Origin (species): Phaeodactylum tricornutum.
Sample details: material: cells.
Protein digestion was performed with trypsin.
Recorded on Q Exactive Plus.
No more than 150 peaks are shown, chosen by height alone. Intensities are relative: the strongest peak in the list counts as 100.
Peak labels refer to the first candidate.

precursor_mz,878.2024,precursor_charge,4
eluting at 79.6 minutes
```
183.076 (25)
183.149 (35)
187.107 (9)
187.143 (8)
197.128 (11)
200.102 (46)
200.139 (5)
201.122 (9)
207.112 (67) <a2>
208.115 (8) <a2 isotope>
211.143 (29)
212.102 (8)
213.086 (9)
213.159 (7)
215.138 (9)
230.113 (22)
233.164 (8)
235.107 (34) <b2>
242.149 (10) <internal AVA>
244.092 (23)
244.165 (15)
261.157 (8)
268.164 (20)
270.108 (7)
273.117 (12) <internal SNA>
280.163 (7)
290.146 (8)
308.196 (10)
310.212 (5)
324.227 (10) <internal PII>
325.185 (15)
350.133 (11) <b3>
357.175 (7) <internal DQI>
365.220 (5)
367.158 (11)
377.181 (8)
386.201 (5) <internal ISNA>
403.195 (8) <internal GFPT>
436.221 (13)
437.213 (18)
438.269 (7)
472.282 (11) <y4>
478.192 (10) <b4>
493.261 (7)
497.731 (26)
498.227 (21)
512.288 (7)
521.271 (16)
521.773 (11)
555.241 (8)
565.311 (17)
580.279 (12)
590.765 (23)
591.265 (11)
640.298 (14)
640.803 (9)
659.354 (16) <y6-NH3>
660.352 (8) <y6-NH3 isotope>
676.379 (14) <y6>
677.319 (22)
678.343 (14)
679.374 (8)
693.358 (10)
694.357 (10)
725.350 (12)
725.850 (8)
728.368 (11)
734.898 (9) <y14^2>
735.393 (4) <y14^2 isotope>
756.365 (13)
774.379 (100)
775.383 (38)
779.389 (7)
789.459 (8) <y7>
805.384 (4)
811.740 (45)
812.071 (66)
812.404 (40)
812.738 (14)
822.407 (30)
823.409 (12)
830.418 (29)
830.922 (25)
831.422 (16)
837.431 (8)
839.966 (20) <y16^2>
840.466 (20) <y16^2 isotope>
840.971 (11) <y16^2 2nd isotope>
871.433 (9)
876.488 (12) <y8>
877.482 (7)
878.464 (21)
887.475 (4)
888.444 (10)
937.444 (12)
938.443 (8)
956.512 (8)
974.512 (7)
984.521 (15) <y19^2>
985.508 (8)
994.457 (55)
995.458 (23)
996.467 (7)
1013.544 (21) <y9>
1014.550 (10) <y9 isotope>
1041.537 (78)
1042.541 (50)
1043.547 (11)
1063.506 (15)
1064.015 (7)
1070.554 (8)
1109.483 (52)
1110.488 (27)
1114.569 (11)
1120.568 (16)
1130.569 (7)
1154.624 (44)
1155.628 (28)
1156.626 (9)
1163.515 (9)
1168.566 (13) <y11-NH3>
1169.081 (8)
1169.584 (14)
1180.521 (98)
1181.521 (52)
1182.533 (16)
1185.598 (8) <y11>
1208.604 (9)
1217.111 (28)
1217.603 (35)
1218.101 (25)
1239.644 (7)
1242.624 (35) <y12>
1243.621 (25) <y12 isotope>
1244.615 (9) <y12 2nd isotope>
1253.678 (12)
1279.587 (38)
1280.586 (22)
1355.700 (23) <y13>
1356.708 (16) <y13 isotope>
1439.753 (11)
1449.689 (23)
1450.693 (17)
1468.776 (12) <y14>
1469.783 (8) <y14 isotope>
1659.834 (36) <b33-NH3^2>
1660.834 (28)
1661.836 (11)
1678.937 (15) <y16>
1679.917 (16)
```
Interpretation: SFDQISNAVAHIASTGTMPIILGGDHSIGFPTVR
Confidence: 90%
Elemental formula: C155H245N43O48S; Precursor mass error: +0.9 ppm; Share of listed intensity explained: 21%; Bond coverage: 14 of 33; Species: Phaeodactylum tricornutum; Neutral mass: 3508.780 Da; Order taken from the database: S1-F2, I5-T15, G16-M18, P19-I20, G24-D25, G29-F30, P31-R34